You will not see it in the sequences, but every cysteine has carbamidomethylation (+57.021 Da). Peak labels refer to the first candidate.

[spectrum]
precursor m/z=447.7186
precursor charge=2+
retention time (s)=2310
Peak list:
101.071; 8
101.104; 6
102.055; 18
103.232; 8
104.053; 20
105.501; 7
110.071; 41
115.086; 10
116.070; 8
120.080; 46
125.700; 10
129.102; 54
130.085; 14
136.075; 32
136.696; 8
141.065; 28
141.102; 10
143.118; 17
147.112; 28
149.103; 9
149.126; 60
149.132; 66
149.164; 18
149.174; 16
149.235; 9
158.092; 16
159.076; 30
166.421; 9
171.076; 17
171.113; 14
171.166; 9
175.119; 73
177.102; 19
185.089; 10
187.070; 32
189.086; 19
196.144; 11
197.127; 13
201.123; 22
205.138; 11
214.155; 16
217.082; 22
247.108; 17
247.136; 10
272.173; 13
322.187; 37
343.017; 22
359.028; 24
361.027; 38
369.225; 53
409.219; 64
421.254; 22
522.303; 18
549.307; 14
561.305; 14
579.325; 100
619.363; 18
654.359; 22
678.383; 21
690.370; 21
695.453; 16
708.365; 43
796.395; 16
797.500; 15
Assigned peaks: y1 at 175.119, y2 at 322.187, y3 at 409.219, y4 at 522.303, y5 at 579.325, y6 at 708.365, b2 at 187.070, y1-NH3 at 158.092, a2 at 159.076, imm(E) at 102.055, imm(F) at 120.080
Putative peptide: ADEGISFR (99%)
Mods: none
Chemical formula: C38H59N11O14
Precursor error: -1.8 ppm
Explained intensity: 32%
Protein's organism: Homo sapiens
Observed mass: 893.423 Da
Order not fixed by the main ion series: A1-D2

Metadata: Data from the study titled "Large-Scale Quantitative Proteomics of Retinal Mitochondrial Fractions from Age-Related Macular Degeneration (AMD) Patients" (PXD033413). This sample is of Homo sapiens origin. Recorded for this sample: material: retinal pigment epithelium, organelle-enriched fraction; clinical group: no AMD (Minnesota Grading System stage 1). Protein digestion was performed with trypsin. Acquired on Orbitrap Fusion Lumos.